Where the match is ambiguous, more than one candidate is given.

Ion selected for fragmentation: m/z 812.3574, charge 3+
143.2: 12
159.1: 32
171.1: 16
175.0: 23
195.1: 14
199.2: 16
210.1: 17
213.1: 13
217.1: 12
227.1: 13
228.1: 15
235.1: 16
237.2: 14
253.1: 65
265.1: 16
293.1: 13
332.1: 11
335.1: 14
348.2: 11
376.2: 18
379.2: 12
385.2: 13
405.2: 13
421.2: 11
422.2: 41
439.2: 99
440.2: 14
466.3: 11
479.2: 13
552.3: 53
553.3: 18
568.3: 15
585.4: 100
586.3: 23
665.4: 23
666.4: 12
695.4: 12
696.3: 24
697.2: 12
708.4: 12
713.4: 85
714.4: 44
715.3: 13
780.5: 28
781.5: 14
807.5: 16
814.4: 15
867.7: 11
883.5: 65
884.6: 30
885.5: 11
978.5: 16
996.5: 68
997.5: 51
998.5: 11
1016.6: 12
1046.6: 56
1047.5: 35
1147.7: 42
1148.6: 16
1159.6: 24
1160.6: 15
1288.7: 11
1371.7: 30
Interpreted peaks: y2 +C[+57.0215]R at 335.1, y3 +S at 422.2, y4 +Y at 585.4, y5 +Q at 713.4, y7 +AV at 883.5, y8 +Y at 1046.6, y9 +T at 1147.7, b2 +DH at 253.1, b3 +W at 439.2, b4 +I at 552.3, b5 +I at 665.4, b6 +D at 780.5, b8 +TD at 996.5, b9 +Y at 1159.6, b10 +E at 1288.7, y4-NH3 at 568.3, y5-NH3 at 696.3, b2-H2O at 235.1, b3-H2O at 421.2, b8-H2O at 978.5, b11++ or y5-H2O at 695.4, immonium W at 159.1, b3 M+1 at 440.2, b4 M+1 at 553.3, y4 M+1 at 586.3, b5 M+1 at 666.4, y5-NH3 M+1 at 697.2, y5 M+1 at 714.4, b6 M+1 at 781.5, y7 M+1 at 884.6, b8 M+1 at 997.5, y8 M+1 at 1047.5, y9 M+1 at 1148.6
Best candidate: DHWIIDTDYETYAVQYSC[+57.0215]R (very strong)
Mods: carbamidomethylation on C18 | Precursor error: -1.3 ppm | Backbone bonds with an ion: 14 of 18 | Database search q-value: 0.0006 | Measured neutral mass: 2434.050 Da | Order not fixed by the main ion series: D1-H2, T7-D8, A13-V14, C18-R19

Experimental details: The peptides result from digestion with trypsin. MS2 fragmentation method: HCD. Fragment tolerance: 0.5 m/z.